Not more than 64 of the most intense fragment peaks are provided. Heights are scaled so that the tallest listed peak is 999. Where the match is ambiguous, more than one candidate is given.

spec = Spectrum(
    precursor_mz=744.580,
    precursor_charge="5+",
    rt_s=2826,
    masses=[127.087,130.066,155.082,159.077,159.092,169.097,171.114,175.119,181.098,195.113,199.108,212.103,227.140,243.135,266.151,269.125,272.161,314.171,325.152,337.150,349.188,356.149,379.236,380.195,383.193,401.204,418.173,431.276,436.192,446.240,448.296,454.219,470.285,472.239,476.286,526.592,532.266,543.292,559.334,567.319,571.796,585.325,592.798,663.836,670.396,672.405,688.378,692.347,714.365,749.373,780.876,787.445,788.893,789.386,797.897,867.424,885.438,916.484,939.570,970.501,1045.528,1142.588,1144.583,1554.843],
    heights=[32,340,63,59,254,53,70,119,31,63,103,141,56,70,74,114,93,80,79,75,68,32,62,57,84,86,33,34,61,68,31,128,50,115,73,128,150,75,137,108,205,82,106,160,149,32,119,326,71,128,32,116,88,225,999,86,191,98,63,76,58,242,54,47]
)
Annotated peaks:
m/z 175.119: y1
m/z 431.276: y3
m/z 559.334: y4
m/z 688.378: y5
m/z 787.445: y6
m/z 916.484: y7
m/z 1045.528: y8
m/z 1142.588: y9
m/z 571.796: y9++
m/z 663.836: y11++
m/z 692.347: y12++
m/z 749.373: y13++
m/z 797.897: y14++
m/z 532.266: y14+++
m/z 159.077: b2
m/z 272.161: b3
m/z 401.204: b4
m/z 472.239: b5
m/z 585.325: b6
m/z 714.365: b7
m/z 885.438: b10
m/z 1554.843: b17
m/z 788.893: y14-H2O++
m/z 789.386: y14-NH3++
m/z 383.193: b4-H2O
m/z 567.319: b6-H2O
m/z 867.424: b10-H2O
m/z 127.087: internal-GP-CO
m/z 155.082: internal-GP
m/z 169.097: internal-PA
m/z 171.114: internal-PT-CO
m/z 181.098: internal-PT-H2O
m/z 195.113: internal-PP
m/z 199.108: internal-PT
m/z 212.103: internal-PN
m/z 243.135: internal-LE
m/z 266.151: internal-PPA
m/z 269.125: internal-PNG
m/z 314.171: internal-ALE
m/z 349.188: internal-GPPP
m/z 356.149: internal-PEE
m/z 379.236: internal-PPAL
m/z 476.286: internal-PPPAL
m/z 159.092: immonium W
Best match: SALEALEGGGPPPPPALPTWSVPNGPSPEEVEQQKR [0.99]
Modified residues: none
Chemical formula: C165H256N44O54
Calculated monoisotopic mass: 3717.8639 Da
Share of listed intensity explained: 77%
Organism: Homo sapiens
Measured neutral mass: 3717.864 Da
Order not fixed by the main ion series: S1-A2, P11-L17, P18-V22, P26-S27, Q34-K35

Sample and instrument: In terms of species, the sample is from Homo sapiens. Peptide fragmentation: HCD.